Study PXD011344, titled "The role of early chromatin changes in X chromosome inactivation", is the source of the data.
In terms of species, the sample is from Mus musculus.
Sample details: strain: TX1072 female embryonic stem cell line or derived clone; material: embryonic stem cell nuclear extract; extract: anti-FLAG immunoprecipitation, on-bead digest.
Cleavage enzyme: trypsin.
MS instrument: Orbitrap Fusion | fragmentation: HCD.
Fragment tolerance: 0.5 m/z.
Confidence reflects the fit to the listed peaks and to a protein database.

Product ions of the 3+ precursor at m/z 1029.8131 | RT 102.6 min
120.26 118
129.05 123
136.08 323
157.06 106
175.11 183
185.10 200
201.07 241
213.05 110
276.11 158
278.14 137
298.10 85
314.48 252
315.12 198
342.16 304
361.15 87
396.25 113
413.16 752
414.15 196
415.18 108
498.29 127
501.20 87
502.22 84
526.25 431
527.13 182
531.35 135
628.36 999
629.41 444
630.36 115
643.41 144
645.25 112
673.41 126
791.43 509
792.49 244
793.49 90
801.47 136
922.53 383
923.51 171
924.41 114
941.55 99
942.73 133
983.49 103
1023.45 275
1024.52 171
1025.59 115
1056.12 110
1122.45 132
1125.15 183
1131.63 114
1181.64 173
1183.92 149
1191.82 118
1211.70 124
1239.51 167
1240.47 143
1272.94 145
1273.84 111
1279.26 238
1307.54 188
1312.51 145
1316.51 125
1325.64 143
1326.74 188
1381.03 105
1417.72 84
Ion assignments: 175.11 [y1], 361.15 [y3], 531.35 [y5], 628.36 [y6], 791.43 [y7], 396.25 [y7++], 922.53 [y8], 1023.45 [y9], 1181.64 [y11], 1325.64 [y13], 1131.63 [y21++], 201.07 [b2], 941.55 [b8], 1279.26 [b23++], 1307.54 [b24++ or y13-H2O], 136.08 [immonium Y], 629.41 [y6 13C], 792.49 [y7 13C], 1024.52 [y9 13C]
Top candidate: CD[-18.0106]IDIRKDLYANNVM[+15.9949]SGGTTMYPGIADR, probability 0.70; or CDID[-18.0106]IRKDLYANNVM[+15.9949]SGGTTMYPGIADR, probability 0.10; or CDIDIRKD[-18.0106]LYANNVM[+15.9949]SGGTTMYPGIADR, probability 0.05
Same sequence; the site is what is uncertain.
Protein match: Actin, alpha skeletal muscle (Acta1, P68134)
Location: 287-314
Protein's organism: Mus musculus